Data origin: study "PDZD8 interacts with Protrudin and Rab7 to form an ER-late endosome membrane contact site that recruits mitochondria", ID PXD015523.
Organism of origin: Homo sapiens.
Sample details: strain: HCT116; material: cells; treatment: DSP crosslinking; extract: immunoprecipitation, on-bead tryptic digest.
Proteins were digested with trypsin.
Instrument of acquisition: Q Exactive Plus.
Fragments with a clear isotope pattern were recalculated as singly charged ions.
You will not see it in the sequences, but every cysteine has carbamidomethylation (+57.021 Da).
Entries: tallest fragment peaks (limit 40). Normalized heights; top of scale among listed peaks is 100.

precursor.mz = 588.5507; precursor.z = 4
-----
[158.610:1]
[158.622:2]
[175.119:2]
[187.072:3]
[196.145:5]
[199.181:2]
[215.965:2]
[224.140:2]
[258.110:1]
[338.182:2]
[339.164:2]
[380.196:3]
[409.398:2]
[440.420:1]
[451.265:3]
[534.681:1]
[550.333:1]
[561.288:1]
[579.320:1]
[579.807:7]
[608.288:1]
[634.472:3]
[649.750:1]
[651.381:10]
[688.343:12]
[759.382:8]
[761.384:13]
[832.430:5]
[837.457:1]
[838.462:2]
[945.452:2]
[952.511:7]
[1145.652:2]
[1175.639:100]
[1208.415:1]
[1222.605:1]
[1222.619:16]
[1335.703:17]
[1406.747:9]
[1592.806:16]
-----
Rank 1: RMATEVAADALGEEWKGYVVR
Confidence: probable, 90%
PTMs: none
Calculated monoisotopic mass: 2350.1740 Da
Cleavages seen: 7 of 20
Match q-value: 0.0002
Species: Homo sapiens
Observed mass: 2350.174 Da
Residues whose order the peaks leave open: R1-V6, G12-V20
Identified fragments: 175.119 (y1), 258.110 (int. AAD), 380.196 (b7++), 688.343 (b6), 759.382 (b7), 761.384 (y13++), 832.430 (y15++), 945.452 (b9), 1222.619 (y10), 1335.703 (y11), 1406.747 (y12), 1592.806 (y14)